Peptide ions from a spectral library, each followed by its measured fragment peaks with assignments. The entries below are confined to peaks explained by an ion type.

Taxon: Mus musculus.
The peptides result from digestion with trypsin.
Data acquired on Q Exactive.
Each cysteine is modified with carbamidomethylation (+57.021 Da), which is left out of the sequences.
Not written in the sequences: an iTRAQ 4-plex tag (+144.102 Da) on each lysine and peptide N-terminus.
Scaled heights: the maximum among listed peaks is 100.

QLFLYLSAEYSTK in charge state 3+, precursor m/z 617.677
991.5720 ... 11 b_7-H2O+
929.4690 ... 12 y_7+
809.4690 ... 44 b_5+
781.4750 ... 12 a_5+
771.4020 ... 12 y_5+
646.4050 ... 93 b_4+
642.3570 ... 30 y_4+
533.3210 ... 51 b_3+
479.2950 ... 53 y_3+
392.2630 ... 28 y_2+
386.2520 ... 14 b_2+
291.2150 ... 68 y_1+
273.1680 ... 11 b_1+
145.1080 ... 32 tag ion
136.0760 ... 100 imm Y
120.0810 ... 42 imm F
P(correct): 0.99